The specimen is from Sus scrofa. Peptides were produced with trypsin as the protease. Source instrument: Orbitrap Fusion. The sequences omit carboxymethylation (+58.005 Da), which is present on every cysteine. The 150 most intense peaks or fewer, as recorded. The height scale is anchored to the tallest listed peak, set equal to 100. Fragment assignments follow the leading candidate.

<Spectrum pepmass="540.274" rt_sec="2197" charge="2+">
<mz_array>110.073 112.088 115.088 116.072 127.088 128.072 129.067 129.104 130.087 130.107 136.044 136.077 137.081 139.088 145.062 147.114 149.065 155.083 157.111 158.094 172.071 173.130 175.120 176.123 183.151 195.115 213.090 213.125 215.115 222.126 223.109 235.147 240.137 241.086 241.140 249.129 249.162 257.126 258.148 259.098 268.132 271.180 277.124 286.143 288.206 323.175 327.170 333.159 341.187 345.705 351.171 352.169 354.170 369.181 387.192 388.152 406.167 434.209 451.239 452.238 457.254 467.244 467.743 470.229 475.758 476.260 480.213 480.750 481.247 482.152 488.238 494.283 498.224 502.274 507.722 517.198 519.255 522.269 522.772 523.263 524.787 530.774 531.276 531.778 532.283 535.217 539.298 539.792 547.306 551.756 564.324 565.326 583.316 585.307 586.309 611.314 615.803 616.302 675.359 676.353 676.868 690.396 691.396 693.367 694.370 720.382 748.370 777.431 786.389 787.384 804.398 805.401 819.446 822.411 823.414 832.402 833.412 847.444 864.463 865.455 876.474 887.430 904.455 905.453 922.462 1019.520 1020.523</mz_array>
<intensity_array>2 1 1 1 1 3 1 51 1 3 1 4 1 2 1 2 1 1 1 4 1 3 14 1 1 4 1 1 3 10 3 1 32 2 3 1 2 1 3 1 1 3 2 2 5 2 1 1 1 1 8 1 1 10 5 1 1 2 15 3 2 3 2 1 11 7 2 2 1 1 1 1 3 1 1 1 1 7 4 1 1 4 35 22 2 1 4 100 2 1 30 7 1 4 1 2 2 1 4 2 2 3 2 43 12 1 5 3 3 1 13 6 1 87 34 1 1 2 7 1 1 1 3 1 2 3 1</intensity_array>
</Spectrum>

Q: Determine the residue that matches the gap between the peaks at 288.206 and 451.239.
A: The gap comes to 163.033. The residue that fits is methionine (M) with dioxidation, residue mass 163.030.

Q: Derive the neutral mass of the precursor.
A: With 1.00728 as the proton mass, (m/z − 1.00728) × 2 = 1078.533 Da.

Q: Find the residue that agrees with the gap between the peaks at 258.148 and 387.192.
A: gap=129.044; residue=glutamate (E); residue mass=129.043

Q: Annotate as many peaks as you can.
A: imm R-NH3 (112.09), y1-H2O (157.11), y1-NH3 (158.09), y1 (175.12), y1 13C (176.12), b2-H2O (240.14), internal EE-H2O (241.09), b2-H2O 13C (241.14), internal LM[Dioxidation]-CO (249.13), b2 (258.15), internal EE (259.10), y2-NH3 (271.18), internal LM[Dioxidation] (277.12), y2 (288.21), b3-H2O (369.18), b3 (387.19), internal ELM[Dioxidation] (406.17), y3-NH3 (434.21), y3 (451.24), y3 13C (452.24), y7-NH3^2+ (467.24), y7-NH3^2+ 13C (467.74), y7^2+ (475.76), y7^2+ 13C (476.26), b4-H2O (498.22), internal ELM[Dioxidation]L (519.26), p-H2O^2+ (531.28), p-H2O^2+ 13C (531.78), p-H2O^2+ 13C2 (532.28), internal EELM[Dioxidation] (535.22), y4 (564.32), y4 13C (565.33), b5-H2O (611.31), y5-H2O (675.36), y5 (693.37), y5 13C (694.37), y6-H2O (804.40), y6-H2O 13C (805.40), y6 (822.41), y6 13C (823.41), b7-H2O (887.43)

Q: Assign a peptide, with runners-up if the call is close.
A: EKEELM[Dioxidation]LR
P(correct): 0.90

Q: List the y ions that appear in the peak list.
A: y1, y2, y3, y4, y5, y6 and y7.

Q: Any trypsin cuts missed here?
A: 1 altogether: after K2.

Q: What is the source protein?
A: Ezrin (A0A480UUL9), residues 343 to 350; it is shared, with other genes numbering 6.